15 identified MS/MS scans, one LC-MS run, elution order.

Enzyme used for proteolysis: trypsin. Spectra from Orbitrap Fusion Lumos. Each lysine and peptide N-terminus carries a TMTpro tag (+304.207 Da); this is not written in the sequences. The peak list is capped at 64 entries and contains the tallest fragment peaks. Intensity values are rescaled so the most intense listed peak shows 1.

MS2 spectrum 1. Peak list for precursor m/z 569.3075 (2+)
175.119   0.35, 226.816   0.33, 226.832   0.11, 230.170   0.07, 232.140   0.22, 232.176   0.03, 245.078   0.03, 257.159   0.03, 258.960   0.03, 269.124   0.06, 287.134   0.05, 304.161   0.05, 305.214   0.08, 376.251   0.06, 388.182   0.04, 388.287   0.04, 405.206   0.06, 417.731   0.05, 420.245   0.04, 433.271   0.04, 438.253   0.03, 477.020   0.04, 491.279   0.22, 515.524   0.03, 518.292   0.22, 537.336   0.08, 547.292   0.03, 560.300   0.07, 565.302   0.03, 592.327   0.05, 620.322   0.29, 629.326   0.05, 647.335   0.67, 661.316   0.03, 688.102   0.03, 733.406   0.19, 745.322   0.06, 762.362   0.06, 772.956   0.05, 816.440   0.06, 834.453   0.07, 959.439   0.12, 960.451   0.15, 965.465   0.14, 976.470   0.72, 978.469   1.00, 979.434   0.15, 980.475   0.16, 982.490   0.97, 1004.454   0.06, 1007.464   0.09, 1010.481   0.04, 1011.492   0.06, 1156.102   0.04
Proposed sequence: ADELTER
ID confidence: very high, 99%
Fragment annotation:
- 175.12: y1+
- 304.16: y2+
- 405.21: y3+
- 518.29: y4+
- 647.34: y5+
- 762.36: y6+
- 376.25: b1+
- 491.28: b2+
- 620.32: b3+
- 733.41: b4+
- 834.45: b5+
- 287.13: y2-NH3+
- 388.18: y3-NH3+
- 629.33: y5-H2O+
- 816.44: b5-H2O+
- 592.33: a3+
- 560.30: precursor-H2O++
- 305.21: whole tag

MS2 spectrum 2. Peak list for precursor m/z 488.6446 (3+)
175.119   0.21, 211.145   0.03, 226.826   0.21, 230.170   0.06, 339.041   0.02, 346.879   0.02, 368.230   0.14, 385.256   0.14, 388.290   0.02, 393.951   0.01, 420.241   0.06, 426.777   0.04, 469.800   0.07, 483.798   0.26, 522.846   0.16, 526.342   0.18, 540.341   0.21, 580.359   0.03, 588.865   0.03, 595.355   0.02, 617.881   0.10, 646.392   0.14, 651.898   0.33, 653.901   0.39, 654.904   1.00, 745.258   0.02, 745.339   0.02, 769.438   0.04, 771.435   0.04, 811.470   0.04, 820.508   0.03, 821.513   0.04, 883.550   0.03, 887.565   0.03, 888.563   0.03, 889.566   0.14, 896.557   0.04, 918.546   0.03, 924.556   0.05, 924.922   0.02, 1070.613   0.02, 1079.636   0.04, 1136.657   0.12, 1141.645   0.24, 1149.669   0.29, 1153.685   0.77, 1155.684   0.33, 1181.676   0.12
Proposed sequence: DKNIPIR
ID confidence: very high, 99%
Fragment annotation:
- 175.12: y1+
- 385.26: y3+
- 522.85: y6++
- 420.24: b1+
- 426.78: b2++
- 483.80: b3++
- 540.34: b4++
- 588.87: b5++
- 368.23: y3-NH3+
- 595.36: y5-NH3+

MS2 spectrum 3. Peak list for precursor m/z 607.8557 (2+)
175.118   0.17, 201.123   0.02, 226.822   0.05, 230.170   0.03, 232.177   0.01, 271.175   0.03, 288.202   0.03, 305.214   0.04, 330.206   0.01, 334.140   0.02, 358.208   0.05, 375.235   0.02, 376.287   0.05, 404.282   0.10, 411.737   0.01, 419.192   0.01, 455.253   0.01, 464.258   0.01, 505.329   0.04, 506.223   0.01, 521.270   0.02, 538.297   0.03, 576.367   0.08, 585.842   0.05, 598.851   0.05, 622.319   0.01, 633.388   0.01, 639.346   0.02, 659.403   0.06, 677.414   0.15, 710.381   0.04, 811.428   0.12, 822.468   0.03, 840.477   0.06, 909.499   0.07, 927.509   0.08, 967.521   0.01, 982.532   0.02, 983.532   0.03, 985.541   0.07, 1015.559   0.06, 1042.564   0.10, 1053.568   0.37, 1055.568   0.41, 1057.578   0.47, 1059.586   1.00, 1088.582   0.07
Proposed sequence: VTATYSLR
ID confidence: very high, 99%
Fragment annotation:
- 175.12: y1+
- 288.20: y2+
- 375.24: y3+
- 538.30: y4+
- 639.35: y5+
- 710.38: y6+
- 811.43: y7+
- 404.28: b1+
- 505.33: b2+
- 576.37: b3+
- 677.41: b4+
- 840.48: b5+
- 927.51: b6+
- 271.18: y2-NH3+
- 358.21: y3-NH3+
- 521.27: y4-NH3+
- 622.32: y5-NH3+
- 659.40: b4-H2O+
- 822.47: b5-H2O+
- 909.50: b6-H2O+
- 376.29: a1+
- 598.85: precursor-H2O++
- 305.21: whole tag

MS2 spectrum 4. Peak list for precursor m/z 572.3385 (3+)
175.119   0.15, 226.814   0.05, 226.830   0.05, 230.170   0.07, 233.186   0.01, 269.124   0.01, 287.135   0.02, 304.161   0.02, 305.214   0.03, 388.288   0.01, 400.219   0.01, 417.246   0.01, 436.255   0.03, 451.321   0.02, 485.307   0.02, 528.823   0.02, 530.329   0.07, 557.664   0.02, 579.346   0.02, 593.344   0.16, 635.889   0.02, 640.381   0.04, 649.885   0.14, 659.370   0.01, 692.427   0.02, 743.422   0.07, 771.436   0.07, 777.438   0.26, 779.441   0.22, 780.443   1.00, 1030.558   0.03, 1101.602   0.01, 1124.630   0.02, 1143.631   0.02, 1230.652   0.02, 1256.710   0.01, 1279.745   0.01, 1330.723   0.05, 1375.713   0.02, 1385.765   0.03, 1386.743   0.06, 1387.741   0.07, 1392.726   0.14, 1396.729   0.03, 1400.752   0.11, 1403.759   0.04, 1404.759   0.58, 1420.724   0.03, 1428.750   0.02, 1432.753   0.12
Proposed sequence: MTKSELIER
ID confidence: very high, 99%
Fragment annotation:
- 175.12: y1+
- 304.16: y2+
- 417.25: y3+
- 530.33: y4+
- 659.37: y5+
- 1279.75: y8+
- 640.38: y8++
- 436.26: b1+
- 485.31: b3++
- 528.82: b4++
- 593.34: b5++
- 649.89: b6++
- 287.14: y2-NH3+
- 400.22: y3-NH3+
- 305.21: whole tag

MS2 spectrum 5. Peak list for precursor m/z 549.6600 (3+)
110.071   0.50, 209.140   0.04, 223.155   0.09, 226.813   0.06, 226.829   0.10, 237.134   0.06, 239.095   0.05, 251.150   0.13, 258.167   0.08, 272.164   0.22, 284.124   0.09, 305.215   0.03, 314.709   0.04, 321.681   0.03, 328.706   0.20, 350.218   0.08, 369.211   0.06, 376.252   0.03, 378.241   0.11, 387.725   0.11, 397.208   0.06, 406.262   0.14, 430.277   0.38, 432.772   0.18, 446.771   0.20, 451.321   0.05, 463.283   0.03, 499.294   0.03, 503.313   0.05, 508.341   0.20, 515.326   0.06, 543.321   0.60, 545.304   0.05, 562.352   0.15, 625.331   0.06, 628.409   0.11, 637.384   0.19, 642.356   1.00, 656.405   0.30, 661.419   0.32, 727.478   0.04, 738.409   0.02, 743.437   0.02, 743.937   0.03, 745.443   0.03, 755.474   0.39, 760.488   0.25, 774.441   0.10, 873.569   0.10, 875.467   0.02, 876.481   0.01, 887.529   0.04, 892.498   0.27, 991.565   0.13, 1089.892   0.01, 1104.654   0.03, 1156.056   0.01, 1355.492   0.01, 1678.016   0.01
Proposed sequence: THIVHLPDAIAR
ID confidence: very high, 99%
Fragment annotation:
- 430.28: y4+
- 545.30: y5+
- 642.36: y6+
- 321.68: y6++
- 892.50: y8+
- 991.57: y9+
- 1104.65: y10+
- 406.26: b1+
- 543.32: b2+
- 272.16: b2++
- 656.41: b3+
- 328.71: b3++
- 755.47: b4+
- 378.24: b4++
- 446.77: b5++
- 503.31: b6++
- 625.33: y6-NH3+
- 738.41: y7-NH3+
- 875.47: y8-NH3+
- 515.33: a2+
- 628.41: a3+
- 727.48: a4+
- 209.14: internal VH-CO
- 223.16: internal HI-CO
- 237.13: internal VH
- 251.15: internal HI
- 284.12: internal PDA
- 350.22: internal HIV
- 397.21: internal LPDA
- 110.07: immonium H
- 305.22: whole tag
Likely co-fragmented peptide: ASVVVLHEGK, 3+, precursor 549.67. Ions: y1+ 451.32, b2+ 463.28, y2+ 508.34, b3+ 562.35, y3+ 637.38, b4+ 661.42, b5+ 760.49, y4+ 774.44, b6+ 873.57, y5+ 887.53

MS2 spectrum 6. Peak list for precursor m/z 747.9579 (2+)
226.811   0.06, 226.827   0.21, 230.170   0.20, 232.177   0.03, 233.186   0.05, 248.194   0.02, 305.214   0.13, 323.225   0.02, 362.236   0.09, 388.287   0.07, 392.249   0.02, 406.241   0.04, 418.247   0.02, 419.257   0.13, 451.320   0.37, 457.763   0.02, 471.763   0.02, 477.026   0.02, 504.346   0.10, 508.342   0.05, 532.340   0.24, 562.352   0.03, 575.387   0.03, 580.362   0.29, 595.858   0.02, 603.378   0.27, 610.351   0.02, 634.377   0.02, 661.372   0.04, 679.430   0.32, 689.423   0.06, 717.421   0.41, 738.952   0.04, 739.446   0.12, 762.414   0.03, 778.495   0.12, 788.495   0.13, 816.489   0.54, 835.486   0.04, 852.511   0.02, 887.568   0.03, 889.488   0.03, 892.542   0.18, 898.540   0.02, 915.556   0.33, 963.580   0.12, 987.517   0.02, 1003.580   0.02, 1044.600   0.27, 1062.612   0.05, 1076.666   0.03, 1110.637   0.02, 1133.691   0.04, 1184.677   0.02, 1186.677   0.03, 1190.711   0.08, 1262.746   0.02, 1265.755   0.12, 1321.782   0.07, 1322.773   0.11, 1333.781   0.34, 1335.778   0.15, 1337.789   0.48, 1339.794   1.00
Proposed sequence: GGLANVVEK
ID confidence: very high, 99%
Fragment annotation:
- 451.32: y1+
- 580.36: y2+
- 679.43: y3+
- 778.50: y4+
- 892.54: y5+
- 963.58: y6+
- 1076.67: y7+
- 1133.69: y8+
- 362.24: b1+
- 419.26: b2+
- 532.34: b3+
- 603.38: b4+
- 717.42: b5+
- 816.49: b6+
- 915.56: b7+
- 1044.60: b8+
- 562.35: y2-H2O+
- 504.35: a3+
- 575.39: a4+
- 689.42: a5+
- 788.50: a6+
- 887.57: a7+
- 738.95: precursor-H2O++
- 739.45: precursor-NH3++
- 305.21: whole tag

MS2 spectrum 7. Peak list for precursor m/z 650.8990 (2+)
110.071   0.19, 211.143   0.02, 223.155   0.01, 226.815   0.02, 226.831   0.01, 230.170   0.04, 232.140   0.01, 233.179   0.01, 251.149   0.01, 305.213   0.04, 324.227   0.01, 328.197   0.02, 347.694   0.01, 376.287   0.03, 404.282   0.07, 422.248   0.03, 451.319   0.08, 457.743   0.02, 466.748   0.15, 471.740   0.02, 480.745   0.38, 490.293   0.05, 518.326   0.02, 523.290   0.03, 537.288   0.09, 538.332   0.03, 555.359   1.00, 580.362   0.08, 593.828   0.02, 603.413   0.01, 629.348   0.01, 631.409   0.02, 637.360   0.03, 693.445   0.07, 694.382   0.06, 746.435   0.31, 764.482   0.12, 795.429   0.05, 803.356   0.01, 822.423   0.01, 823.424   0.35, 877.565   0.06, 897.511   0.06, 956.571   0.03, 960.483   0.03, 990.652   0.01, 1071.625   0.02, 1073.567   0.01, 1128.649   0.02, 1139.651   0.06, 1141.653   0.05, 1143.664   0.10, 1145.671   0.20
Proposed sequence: VGGIDPLIGR
ID confidence: very high, 99%
Fragment annotation:
- 232.14: y2+
- 555.36: y5+
- 897.51: y9+
- 404.28: b1+
- 518.33: b3+
- 631.41: b4+
- 746.44: b5+
- 956.57: b7+
- 328.20: y3-NH3+
- 538.33: y5-NH3+
- 376.29: a1+
- 603.41: a4+
- 324.23: internal PLI
- 305.21: whole tag
Likely co-fragmented peptide: GQFGEHLIALEK, 3+, precursor 650.71. Ions: y1+ 451.32, b2+ 490.29, y2+ 580.36, b3+ 637.36, y3+ 693.45, b4+ 694.38, y4+ 764.48, b5+ 823.42, y5+ 877.57, b6+ 960.48, y6+ 990.65, b7+ 1073.57

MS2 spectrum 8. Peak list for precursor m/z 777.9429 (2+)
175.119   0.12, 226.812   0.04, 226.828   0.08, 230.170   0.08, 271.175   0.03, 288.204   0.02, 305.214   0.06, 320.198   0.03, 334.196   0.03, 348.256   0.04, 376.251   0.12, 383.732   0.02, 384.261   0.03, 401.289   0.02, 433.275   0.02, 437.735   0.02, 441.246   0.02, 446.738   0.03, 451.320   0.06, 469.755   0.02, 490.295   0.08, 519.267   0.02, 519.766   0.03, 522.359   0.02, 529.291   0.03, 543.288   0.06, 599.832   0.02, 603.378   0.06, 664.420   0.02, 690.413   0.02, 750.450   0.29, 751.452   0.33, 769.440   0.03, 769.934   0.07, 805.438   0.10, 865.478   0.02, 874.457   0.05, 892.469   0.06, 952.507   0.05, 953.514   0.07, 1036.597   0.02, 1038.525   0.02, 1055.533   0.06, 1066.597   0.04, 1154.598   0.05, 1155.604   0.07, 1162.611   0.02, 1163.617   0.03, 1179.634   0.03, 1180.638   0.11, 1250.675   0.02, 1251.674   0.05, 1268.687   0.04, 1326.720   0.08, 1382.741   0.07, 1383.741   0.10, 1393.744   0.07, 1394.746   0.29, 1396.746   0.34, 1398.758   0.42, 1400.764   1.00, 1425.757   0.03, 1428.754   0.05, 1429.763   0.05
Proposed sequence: ANISDSYVLLR
ID confidence: very high, 99%
Fragment annotation:
- 175.12: y1+
- 288.20: y2+
- 401.29: y3+
- 750.45: y6+
- 865.48: y7+
- 952.51: y8+
- 1179.63: y10+
- 376.25: b1+
- 490.30: b2+
- 603.38: b3+
- 690.41: b4+
- 805.44: b5+
- 892.47: b6+
- 1055.53: b7+
- 1154.60: b8+
- 271.18: y2-NH3+
- 384.26: y3-NH3+
- 1162.61: y10-NH3+
- 874.46: b6-H2O+
- 348.26: a1+
- 305.21: whole tag
- 1155.60: b8+ iso1

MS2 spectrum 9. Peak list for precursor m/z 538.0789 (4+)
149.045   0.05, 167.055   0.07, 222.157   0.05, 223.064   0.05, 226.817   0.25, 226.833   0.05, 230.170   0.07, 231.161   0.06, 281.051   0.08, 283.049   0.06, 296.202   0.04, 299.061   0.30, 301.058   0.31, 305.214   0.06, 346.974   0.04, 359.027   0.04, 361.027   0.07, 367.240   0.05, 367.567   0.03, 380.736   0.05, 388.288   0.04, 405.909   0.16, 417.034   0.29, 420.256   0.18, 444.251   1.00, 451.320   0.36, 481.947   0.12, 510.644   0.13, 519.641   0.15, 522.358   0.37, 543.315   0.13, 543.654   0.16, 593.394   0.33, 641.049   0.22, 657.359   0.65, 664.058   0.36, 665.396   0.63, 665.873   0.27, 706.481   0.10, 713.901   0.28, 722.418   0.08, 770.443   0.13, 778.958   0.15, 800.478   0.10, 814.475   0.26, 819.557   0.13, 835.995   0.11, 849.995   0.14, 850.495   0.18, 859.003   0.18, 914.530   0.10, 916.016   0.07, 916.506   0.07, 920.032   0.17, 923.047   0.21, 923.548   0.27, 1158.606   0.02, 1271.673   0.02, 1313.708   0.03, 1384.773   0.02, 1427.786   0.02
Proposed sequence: RVAEALRDDLLAAK
ID confidence: very high, 99%
Fragment annotation:
- 451.32: y1+
- 522.36: y2+
- 593.39: y3+
- 706.48: y4+
- 819.56: y5+
- 231.16: b1++
- 380.74: b4++
- 367.57: b7+++
- 405.91: b8+++
- 665.87: b9++
- 444.25: b9+++
- 722.42: b10++
- 481.95: b10+++
- 778.96: b11++
- 519.64: b11+++
- 814.48: b12++
- 543.32: b12+++
- 850.00: b13++
- 836.00: y13-H2O++
- 1313.71: b9-NH3+
- 657.36: b9-NH3++
- 713.90: b10-NH3++
- 770.44: b11-NH3++
- 305.21: whole tag
- 543.65: b12+++ iso1
- 850.50: b13++ iso1

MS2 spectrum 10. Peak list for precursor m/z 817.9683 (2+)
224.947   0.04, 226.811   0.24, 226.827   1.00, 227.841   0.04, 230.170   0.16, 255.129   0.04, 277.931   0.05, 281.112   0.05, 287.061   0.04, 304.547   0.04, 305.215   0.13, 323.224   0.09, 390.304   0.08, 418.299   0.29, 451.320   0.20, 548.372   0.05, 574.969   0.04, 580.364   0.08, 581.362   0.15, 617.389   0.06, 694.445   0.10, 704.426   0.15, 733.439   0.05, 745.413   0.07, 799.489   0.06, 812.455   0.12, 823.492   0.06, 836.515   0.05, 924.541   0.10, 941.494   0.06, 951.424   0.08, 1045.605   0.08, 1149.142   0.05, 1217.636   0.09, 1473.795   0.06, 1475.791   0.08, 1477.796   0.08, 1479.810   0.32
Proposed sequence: LYIETMEK
ID confidence: very high, 99%
Fragment annotation:
- 451.32: y1+
- 580.36: y2+
- 812.46: y4+
- 941.49: y5+
- 1217.64: y7+
- 418.30: b1+
- 581.36: b2+
- 694.45: b3+
- 823.49: b4+
- 924.54: b5+
- 390.30: a1+
- 305.22: whole tag

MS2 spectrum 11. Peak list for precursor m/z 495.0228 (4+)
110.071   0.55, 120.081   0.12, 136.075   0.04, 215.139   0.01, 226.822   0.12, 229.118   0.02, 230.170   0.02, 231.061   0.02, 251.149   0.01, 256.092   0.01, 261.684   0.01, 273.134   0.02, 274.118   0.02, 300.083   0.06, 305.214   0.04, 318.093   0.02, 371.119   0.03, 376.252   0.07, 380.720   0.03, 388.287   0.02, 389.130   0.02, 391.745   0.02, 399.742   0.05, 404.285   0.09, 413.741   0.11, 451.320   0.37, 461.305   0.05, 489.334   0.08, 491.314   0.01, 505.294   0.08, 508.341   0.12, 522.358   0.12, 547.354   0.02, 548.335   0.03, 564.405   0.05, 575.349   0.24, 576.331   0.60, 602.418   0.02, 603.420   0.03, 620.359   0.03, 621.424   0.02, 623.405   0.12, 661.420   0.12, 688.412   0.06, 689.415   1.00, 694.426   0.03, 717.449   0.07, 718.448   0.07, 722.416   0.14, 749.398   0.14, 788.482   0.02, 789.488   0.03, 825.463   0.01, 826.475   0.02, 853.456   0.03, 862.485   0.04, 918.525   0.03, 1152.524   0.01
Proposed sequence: VGNFMDDSAITAK
ID confidence: very high, 99%
Fragment annotation:
- 451.32: y1+
- 522.36: y2+
- 261.68: y2++
- 623.41: y3+
- 505.29: y7++
- 404.29: b1+
- 461.31: b2+
- 575.35: b3+
- 722.42: b4+
- 853.46: b5+
- 1152.52: b8-H2O+
- 547.35: a3+
- 694.43: a4+
- 825.46: a5+
- 300.08: internal DDS-H2O
- 318.09: internal DDS
- 389.13: internal DDSA
- 120.08: immonium F
- 305.21: whole tag

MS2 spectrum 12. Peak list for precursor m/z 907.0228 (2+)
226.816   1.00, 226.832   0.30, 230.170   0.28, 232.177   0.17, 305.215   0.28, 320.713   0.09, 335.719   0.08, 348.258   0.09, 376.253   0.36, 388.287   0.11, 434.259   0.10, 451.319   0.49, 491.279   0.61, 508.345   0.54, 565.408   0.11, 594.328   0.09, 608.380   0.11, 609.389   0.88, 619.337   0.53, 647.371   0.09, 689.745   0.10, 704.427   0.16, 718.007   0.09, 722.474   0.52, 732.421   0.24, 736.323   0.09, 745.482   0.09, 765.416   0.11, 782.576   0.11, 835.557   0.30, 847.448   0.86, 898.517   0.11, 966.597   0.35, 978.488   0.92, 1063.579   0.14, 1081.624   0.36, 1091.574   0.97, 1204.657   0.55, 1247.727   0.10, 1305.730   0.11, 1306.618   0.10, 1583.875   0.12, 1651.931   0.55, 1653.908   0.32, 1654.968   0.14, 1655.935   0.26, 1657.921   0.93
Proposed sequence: ADQIDMLITGK
ID confidence: very high, 99%
Fragment annotation:
- 451.32: y1+
- 508.35: y2+
- 609.39: y3+
- 722.47: y4+
- 835.56: y5+
- 966.60: y6+
- 1081.62: y7+
- 376.25: b1+
- 491.28: b2+
- 619.34: b3+
- 732.42: b4+
- 847.45: b5+
- 978.49: b6+
- 1091.57: b7+
- 1204.66: b8+
- 348.26: a1+
- 704.43: a4+
- 1063.58: a7+
- 898.52: precursor-NH3++
- 305.22: whole tag

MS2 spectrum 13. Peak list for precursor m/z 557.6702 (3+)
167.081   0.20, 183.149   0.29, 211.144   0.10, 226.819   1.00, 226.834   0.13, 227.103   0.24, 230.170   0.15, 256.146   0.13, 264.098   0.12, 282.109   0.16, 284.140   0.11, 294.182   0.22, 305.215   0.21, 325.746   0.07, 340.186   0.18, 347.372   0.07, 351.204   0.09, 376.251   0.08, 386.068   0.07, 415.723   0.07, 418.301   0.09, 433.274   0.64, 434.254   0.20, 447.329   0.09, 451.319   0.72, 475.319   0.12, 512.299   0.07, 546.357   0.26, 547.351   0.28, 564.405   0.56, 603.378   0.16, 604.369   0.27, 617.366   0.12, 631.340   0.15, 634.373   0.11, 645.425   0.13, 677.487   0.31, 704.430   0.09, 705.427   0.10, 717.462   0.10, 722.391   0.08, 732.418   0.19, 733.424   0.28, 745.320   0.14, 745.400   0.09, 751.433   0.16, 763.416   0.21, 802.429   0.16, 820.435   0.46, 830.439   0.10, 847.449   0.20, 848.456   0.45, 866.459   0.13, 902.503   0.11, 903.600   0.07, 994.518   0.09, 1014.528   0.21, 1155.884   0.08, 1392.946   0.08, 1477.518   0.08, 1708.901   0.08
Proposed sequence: AVEFQDILK
ID confidence: very high, 98%
Fragment annotation:
- 451.32: y1+
- 564.41: y2+
- 677.49: y3+
- 376.25: b1+
- 475.32: b2+
- 604.37: b3+
- 751.43: b4+
- 994.52: b6+
- 733.42: b4-H2O+
- 447.33: a2+
- 305.22: whole tag

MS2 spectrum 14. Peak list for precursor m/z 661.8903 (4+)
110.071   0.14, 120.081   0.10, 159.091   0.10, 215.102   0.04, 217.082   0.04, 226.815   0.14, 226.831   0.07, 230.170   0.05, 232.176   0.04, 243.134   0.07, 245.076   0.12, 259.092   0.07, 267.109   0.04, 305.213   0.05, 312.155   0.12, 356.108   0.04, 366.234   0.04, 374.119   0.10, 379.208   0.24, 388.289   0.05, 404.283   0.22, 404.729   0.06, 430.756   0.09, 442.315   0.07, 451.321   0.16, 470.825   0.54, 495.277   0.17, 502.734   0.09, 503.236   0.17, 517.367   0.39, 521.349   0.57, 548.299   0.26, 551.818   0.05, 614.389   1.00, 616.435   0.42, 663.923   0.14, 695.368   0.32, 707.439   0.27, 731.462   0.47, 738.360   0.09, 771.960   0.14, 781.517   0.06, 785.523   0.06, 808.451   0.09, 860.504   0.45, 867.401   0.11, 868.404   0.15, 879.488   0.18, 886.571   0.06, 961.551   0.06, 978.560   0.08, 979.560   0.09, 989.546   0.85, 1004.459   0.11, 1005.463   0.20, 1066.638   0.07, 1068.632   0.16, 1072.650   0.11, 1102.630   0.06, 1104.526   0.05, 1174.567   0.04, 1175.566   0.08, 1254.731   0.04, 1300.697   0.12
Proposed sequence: VIVDEELESVWTGKK
ID confidence: very high, 99%
Fragment annotation:
- 451.32: y1+
- 442.32: y2++
- 470.83: y3++
- 521.35: y4++
- 614.39: y5++
- 663.92: y6++
- 707.44: y7++
- 771.96: y8++
- 404.28: b1+
- 517.37: b2+
- 616.44: b3+
- 731.46: b4+
- 860.50: b5+
- 989.55: b6+
- 1102.63: b7+
- 1300.70: b9-H2O+
- 961.55: a6+
- 215.10: internal VD
- 217.08: internal ES
- 243.13: internal EL
- 245.08: internal DE
- 259.09: internal EE
- 356.11: internal DEE-H2O
- 374.12: internal DEE
- 159.09: immonium W
- 305.21: whole tag

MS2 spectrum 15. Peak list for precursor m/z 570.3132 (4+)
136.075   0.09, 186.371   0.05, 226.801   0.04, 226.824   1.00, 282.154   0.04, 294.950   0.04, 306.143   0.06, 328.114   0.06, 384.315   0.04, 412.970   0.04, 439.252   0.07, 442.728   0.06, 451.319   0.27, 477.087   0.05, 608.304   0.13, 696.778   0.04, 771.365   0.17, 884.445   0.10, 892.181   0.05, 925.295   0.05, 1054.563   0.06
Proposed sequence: MGDYIVAYALPDDVK
ID confidence: high, 90%
Fragment annotation:
- 451.32: y1+
- 439.25: y5++
- 608.30: b3+
- 771.37: b4+
- 884.45: b5+
- 1054.56: b7+
- 306.14: internal AYA
- 328.11: internal PDD
- 136.08: immonium Y